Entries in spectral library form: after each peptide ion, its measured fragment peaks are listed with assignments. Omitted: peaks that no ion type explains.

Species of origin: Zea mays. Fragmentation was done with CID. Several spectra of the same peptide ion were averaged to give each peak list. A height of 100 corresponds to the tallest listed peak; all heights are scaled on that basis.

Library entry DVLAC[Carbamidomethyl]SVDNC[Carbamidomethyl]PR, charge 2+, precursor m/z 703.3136
[1191.510, 32] = y10
[1078.429, 70] = y9
[1007.391, 85] = y8
[989.391, 10] = y8-H2O
[847.366, 100] = y7
[760.330, 60] = y6
[661.261, 55] = y5
[637.286, 8] = y11-NH3²⁺
[596.770, 9] = y10²⁺ iso1
[596.261, 7] = y10²⁺
[546.246, 10] = y4
[539.718, 9] = y9²⁺
[504.199, 10] = y8²⁺
[432.193, 17] = y3
[399.220, 24] = b4
[345.149, 7] = int LAC[Carbamidomethyl]
[328.182, 33] = b3
[215.100, 7] = b2
[187.103, 10] = a2
How sure: 99%

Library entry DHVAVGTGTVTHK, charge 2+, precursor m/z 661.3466
[1071.593, 18] = y11 iso2
[1070.575, 18] = y11 iso1
[1069.588, 41] = y11
[970.519, 87] = y10
[900.475, 10] = y9 iso1
[899.483, 50] = y9
[838.392, 11] = b9
[800.418, 100] = y8
[783.400, 10] = y8-NH3
[782.408, 10] = y8-H2O
[743.393, 18] = y7
[680.325, 7] = b7
[652.839, 16] = p-H2O²⁺ iso1
[652.326, 38] = p-H2O²⁺
[603.824, 8] = y12²⁺
[522.259, 39] = b5
[423.191, 24] = b4
[385.212, 13] = y3
[353.152, 8] = b3 iso1
[352.155, 62] = b3
[284.168, 14] = y2
[253.088, 37] = b2
How sure: 99%

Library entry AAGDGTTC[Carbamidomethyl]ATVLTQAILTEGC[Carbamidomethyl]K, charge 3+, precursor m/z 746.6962
[1233.639, 10] = y11
[1120.551, 26] = y10
[1118.499, 15] = b12
[1019.508, 38] = y9
[1005.417, 43] = b11
[1002.479, 13] = y9-NH3
[987.408, 29] = b11-H2O
[906.350, 24] = b10
[891.448, 82] = y8
[888.339, 31] = b10-H2O
[820.412, 81] = y7
[805.302, 15] = b9
[734.269, 8] = b8
[707.329, 100] = y6
[594.246, 71] = y5
[574.236, 8] = b7
[493.199, 22] = y4
[473.193, 11] = b6
[364.160, 17] = y3
How sure: 99%